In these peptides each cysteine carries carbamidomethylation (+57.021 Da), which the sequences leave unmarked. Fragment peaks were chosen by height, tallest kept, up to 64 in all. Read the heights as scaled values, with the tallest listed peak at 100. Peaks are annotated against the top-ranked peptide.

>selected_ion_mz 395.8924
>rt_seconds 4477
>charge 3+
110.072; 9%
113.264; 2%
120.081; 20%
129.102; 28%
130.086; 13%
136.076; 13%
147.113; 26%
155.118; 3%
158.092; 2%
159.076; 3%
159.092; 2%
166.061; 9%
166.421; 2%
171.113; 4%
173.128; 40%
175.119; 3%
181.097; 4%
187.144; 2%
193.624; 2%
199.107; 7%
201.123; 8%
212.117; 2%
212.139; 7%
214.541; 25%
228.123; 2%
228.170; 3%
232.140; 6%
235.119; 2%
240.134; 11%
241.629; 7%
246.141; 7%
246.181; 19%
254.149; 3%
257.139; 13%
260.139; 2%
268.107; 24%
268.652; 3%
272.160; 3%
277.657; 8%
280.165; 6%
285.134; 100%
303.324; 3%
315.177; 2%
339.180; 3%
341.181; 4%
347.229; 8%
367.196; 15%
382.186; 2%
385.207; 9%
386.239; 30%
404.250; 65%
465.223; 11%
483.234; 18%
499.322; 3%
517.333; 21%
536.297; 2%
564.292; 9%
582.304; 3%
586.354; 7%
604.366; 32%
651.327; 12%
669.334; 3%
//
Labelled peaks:
  147.113 y1
  246.181 y2
  347.229 y3
  404.250 y4
  517.333 y5
  604.366 y6
  285.134 b2
  382.186 b3
  483.234 b4
  582.304 b5
  669.334 b6
  129.102 y1-H2O
  130.086 y1-NH3
  228.170 y2-H2O
  386.239 y4-H2O
  193.624 y4-H2O^2+
  499.322 y5-H2O
  586.354 y6-H2O
  465.223 b4-H2O
  564.292 b5-H2O
  651.327 b6-H2O
  257.139 a2
  159.076 int. GT
  171.113 int. LG
  173.128 int. TV-CO
  181.097 int. PT-H2O
  199.107 int. PT
  201.123 int. TV
  235.119 int. HP
  254.149 int. LGT-H2O
  272.160 int. LGT
  385.207 int. PTVS
  110.072 H immonium
  120.081 F immonium
What it could be:
* FHPTVSLGTVK (0.99)
Modifications: none; Calculated monoisotopic mass: 1184.6554 Da; Bond coverage: 9 of 10; Observed mass: 1184.655 Da

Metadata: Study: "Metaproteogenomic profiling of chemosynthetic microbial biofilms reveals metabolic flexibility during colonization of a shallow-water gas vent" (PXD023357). Digestion: trypsin.